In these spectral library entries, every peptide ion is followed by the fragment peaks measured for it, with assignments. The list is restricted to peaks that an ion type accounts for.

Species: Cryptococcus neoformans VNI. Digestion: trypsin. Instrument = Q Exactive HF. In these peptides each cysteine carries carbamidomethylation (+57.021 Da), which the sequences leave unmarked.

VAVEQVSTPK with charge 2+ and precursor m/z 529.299
  60.045 [42] <immonium S>
  70.066 [719] <immonium P>
  72.081 [1000] <immonium V>
  84.081 [69] <immonium K-NH3>
  101.071 [53] <immonium Q>
  129.103 [210] <y1-H2O+>
  143.118 [315] <a2+>
  147.113 [120] <y1+>
  159.113 [286] <internal VS-CO>
  171.113 [605] <b2+>
  187.108 [149] <internal VS>
  201.124 [70] <internal VE-CO>
  229.118 [139] <internal VE>
  244.165 [163] <y2+>
  270.181 [113] <b3+>
  432.245 [67] <y4+>
  444.244 [38] <y8++>
  531.317 [68] <y5+>
  659.373 [135] <y6+>
  788.411 [98] <y7+>
Probability correct: 0.99

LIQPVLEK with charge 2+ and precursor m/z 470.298
  70.066 [55] <immonium P>
  72.081 [365] <immonium V>
  84.045 [79] <immonium E-H2O>
  84.081 [31] <immonium K-NH3>
  86.097 [1000] <immonium L/I>
  101.071 [288] <immonium Q>
  102.055 [18] <immonium E>
  129.103 [66] <y1-H2O+>
  130.087 [31] <y1-NH3+>
  147.113 [79] <y1+>
  197.129 [35] <internal PV>
  199.181 [986] <a2+>
  215.139 [26] <internal LE-CO>
  227.176 [322] <b2+>
  242.150 [76] <internal IQ>
  243.134 [31] <internal LE>
  258.145 [28] <y2-H2O+>
  276.155 [62] <y2+>
  310.213 [17] <internal PVL>
  342.203 [19] <internal VLE>
  348.208 [115] <y6-H2O++>
  355.234 [96] <b3+>
  357.215 [21] <y6++>
  389.240 [101] <y3+>
  439.255 [29] <internal PVLE>
  488.308 [20] <y4+>
  585.361 [438] <y5+>
  695.409 [91] <y6-H2O+>
  696.393 [223] <y6-NH3+>
  713.419 [145] <y6+>
Probability correct: 0.99

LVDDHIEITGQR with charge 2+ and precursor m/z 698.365
  72.081 [174] <immonium V>
  86.097 [840] <immonium L/I>
  101.071 [119] <immonium Q>
  110.071 [234] <immonium H>
  175.119 [487] <y1+>
  185.165 [991] <a2+>
  213.159 [569] <b2+>
  251.150 [84] <internal HI>
  253.093 [104] <internal DH>
  303.177 [94] <y2+>
  310.176 [143] <b3-H2O+>
  328.186 [155] <b3+>
  360.199 [400] <y3+>
  368.120 [127] <internal DDH>
  443.212 [222] <b4+>
  461.246 [747] <y4+>
  477.261 [435] <y8++>
  481.202 [102] <internal DDHI>
  534.775 [410] <y9++>
  552.277 [422] <a5+>
  574.330 [577] <y5+>
  580.271 [837] <b5+>
  583.281 [65] <y10-H2O++>
  592.287 [1000] <y10++>
  641.822 [323] <y11++>
  665.361 [141] <a6+>
  689.360 [396] <parent-H2O++>
  693.355 [545] <b6+>
  703.372 [971] <y6+>
  816.456 [403] <y7+>
  822.400 [82] <b7+>
Probability correct: 0.99